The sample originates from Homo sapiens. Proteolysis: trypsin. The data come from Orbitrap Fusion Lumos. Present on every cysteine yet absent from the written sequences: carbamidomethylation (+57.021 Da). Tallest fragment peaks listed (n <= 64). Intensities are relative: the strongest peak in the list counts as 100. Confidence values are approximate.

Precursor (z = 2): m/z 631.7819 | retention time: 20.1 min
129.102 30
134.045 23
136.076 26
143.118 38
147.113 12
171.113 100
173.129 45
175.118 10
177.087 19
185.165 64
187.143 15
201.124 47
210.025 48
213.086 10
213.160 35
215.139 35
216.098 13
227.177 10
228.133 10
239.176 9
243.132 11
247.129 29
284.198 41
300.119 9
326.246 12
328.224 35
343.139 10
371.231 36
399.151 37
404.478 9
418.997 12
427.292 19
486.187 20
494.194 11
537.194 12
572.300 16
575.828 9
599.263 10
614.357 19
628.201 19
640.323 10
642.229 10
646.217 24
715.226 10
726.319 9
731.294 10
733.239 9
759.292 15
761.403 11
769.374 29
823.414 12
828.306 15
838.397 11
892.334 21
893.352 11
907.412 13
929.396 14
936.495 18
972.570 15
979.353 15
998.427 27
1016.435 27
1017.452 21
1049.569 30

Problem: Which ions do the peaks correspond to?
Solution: {"y1": 134.045, "a2": 143.118, "b2": 171.113, "y2": 247.129, "b3": 284.198, "int SPD": 300.119, "b4": 371.231, "int PDGE": 399.151, "y4": 494.194, "b7": 640.323, "int PDGECS": 646.217, "b8": 769.374, "y8": 892.334, "b9": 929.396, "y9": 979.353, "b10-H2O": 998.427, "b10": 1016.435}

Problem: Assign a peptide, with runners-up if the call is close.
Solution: AVISPDGECSID
Reliability: firm